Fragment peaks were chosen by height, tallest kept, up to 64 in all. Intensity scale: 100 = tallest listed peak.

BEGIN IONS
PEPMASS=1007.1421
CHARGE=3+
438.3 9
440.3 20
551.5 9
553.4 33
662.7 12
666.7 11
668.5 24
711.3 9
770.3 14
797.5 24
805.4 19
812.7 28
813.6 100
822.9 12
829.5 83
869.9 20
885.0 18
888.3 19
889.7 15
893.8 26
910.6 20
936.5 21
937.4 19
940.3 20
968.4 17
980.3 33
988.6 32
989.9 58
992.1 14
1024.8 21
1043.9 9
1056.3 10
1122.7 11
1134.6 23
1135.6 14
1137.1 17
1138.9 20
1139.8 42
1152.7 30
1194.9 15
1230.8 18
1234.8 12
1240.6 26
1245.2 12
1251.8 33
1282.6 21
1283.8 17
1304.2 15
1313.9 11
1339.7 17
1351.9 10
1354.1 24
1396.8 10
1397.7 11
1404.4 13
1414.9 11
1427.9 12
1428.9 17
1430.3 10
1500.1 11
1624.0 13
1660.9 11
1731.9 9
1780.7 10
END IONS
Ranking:
1) VLEAM[Oxidation]GVDYIDESEVLTPADEEYHLR[Label:13C(6)15N(4)], 90%
Mods: oxidation on M5 and a heavy SILAC label on R26
Elemental formula: C125[13C]6H201N27[15N]4O48S
Calculated monoisotopic mass: 3018.4044 Da
Share of listed intensity explained: 28%
Bond coverage: 9 of 25
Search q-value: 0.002
From protein: Pyridoxal 5'-phosphate synthase subunit PdxS (pdxS, A6QEH1)
Position in protein: 93-118
Protein's organism: Staphylococcus aureus
Neutral mass: 3018.404 Da
Annotation: 813.6 b8-H2O | 893.8 y23(3+) | 989.9 b18(2+) | 1122.7 y9-NH3 | 1139.8 y9 | 1152.7 y19(2+) | 1230.8 y21(2+) | 1240.6 y10 | 1304.2 y22(2+) | 1339.7 y23(2+) | 1351.9 b12 | 1404.4 y24(2+)

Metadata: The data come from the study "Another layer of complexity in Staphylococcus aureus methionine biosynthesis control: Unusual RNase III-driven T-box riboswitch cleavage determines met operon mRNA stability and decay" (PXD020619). The sample is from Staphylococcus aureus subsp. aureus str. Newman. Conditions of this sample: strain: Newman; material: cells; medium: chemically defined medium without methionine; treatment: methionine addition after methionine deprivation; dose: 10 mM methionine. The protease used was trypsin. The fragment scans are low resolution (about ±0.5 m/z).